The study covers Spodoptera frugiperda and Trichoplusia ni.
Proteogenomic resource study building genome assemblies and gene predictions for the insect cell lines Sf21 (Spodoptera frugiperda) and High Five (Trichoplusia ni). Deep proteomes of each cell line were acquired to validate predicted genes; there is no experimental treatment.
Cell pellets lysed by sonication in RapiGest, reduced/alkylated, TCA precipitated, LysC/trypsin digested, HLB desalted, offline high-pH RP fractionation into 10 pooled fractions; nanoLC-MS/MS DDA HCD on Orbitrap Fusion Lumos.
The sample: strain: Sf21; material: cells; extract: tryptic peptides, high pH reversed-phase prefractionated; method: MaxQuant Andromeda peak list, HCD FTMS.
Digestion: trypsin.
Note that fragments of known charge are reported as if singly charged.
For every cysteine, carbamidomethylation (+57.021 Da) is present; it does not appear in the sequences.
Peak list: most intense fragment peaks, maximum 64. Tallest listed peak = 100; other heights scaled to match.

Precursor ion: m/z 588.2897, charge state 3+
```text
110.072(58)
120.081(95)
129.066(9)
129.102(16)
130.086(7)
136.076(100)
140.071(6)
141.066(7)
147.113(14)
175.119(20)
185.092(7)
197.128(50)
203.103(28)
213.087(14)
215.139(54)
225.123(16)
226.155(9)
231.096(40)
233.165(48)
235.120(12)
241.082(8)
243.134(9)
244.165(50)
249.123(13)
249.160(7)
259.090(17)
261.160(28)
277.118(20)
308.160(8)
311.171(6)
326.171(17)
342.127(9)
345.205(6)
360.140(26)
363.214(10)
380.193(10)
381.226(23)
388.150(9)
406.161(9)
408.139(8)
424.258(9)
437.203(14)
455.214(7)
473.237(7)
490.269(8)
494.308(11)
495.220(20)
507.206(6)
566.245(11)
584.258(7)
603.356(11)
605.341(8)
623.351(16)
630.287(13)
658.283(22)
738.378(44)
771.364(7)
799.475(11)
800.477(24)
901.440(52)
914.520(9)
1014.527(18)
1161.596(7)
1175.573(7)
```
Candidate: ELTEEFLYDEIHPK
Probability: 99%
Next best: n/a
Mods: none; Chemical formula: C81H119N17O27; Bond coverage: 10 of 13; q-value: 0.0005; Measured neutral mass: 1761.847 Da
Peak identities: 110.072 Imm-H; 120.081 Imm-F; 129.102 y1-H2O+; 130.086 y1-NH3+; 136.076 Imm-Y; 147.113 y1+; 203.103 internal TE-CO; 213.087 internal TE-H2O; 215.139 a2+; 225.123 b2-H2O+; 226.155 y2-H2O+; 231.096 internal TE; 233.165 internal FL-CO; 235.120 internal HP; 241.082 internal EE-H2O; 243.134 b2+; 244.165 y2+; 249.123 internal EF-CO; 259.090 internal EE; 261.160 internal FL; 277.118 internal EF; 326.171 b3-H2O+; 342.127 internal TEE-H2O; 360.140 internal TEE; 363.214 y3-H2O+; 380.193 internal EIH; 381.226 y3+; 388.150 internal EEF-H2O; 406.161 internal EEF; 408.139 internal YDE; 455.214 b4-H2O+; 494.308 y4+; 495.220 internal DEIH; 507.206 internal TEEF; 584.258 b5-H2O+; 605.341 y5-H2O+; 623.351 y5+; 738.378 y6+; 901.440 y7+; 1014.527 y8+; 1161.596 y9+